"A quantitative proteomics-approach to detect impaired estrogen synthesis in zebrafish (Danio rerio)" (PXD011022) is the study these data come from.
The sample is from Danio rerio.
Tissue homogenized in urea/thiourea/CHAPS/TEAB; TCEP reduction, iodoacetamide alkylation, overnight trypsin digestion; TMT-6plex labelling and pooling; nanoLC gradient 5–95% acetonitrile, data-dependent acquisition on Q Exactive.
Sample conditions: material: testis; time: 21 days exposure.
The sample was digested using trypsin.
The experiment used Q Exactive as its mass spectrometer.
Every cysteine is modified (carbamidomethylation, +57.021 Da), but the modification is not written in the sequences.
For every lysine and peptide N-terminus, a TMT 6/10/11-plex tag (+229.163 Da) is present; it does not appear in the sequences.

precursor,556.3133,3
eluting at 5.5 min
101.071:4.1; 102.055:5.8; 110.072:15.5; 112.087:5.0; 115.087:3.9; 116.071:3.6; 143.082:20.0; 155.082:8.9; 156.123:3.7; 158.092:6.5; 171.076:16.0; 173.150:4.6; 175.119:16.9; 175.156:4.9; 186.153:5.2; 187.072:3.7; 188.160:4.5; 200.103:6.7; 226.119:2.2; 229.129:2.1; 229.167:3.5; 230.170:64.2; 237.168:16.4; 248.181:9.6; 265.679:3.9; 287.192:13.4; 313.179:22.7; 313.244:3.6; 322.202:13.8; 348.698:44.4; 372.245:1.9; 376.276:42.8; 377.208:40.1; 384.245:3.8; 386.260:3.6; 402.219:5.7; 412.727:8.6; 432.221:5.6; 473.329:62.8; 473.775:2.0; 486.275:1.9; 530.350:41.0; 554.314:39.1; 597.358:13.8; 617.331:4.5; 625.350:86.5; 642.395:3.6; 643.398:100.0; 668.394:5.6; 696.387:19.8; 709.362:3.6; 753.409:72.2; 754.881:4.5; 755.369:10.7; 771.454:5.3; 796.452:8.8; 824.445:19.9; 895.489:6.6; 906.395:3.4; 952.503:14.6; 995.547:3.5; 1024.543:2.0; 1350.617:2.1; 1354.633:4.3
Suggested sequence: NSQPPAAGGQPGK
Estimated confidence: 75%
Lower-ranked matches: NSQPPAAGGQGPK (prob. 20%)
Fragment annotation (top candidate): Imm-Q = 101.071; int AAG = 200.103; tag ion = 230.170; y3²⁺ = 265.679; y1 = 376.276; y3 = 530.350; b5 = 753.409; a6 = 796.452; b6 = 824.445; b7 = 895.489; b8 = 952.503